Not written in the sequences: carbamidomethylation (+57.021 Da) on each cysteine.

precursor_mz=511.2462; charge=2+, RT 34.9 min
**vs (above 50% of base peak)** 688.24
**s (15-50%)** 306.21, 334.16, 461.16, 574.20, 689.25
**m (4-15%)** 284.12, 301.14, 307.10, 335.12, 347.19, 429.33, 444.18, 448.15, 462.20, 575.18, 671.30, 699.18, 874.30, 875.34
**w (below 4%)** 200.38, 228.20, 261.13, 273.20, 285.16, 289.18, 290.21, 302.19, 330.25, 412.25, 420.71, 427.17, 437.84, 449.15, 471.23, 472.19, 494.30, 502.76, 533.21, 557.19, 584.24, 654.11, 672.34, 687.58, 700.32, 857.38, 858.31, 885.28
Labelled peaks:
- 688.24: y6
- 306.21: a2
- 461.16: y4
- 574.20: y5
- 689.25: y6 M+1
- 334.16: b2
- 874.30: y7
- 671.30: y6-NH3
- 448.15: b3
- 347.19: y3
- 444.18: y4-NH3
- 875.34: y7 M+1
- 575.18: y5 M+1
- 462.20: y4 M+1
- 857.38: y7-NH3
- 449.15: b3 M+1
- 437.84: y7^2
- 672.34: y6-NH3 M+1
- 858.31: y7-NH3 M+1
Shortlist: {"FWNINGDR": 0.99}
Mods: none | Formula: C46H64N14O13 | Theoretical neutral mass: 1020.4777 Da | Explained intensity: 81% | Backbone bonds with an ion: 5 of 7 | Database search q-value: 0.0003 | Protein match: Acetolactate synthase (alsS, Q04789) | Position in protein: 295-302 | Taxon: Bacillus subtilis

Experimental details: Biological source: Bacillus subtilis subsp. subtilis NCIB 3610 = ATCC 6051 = DSM 10. Conditions of this sample: strain: NCIB 3610; material: pellicle biofilm cells; time: 28 h. The protease here was trypsin. The method of fragmentation was HCD. Low-resolution MS/MS; allow 0.5 m/z on fragment masses.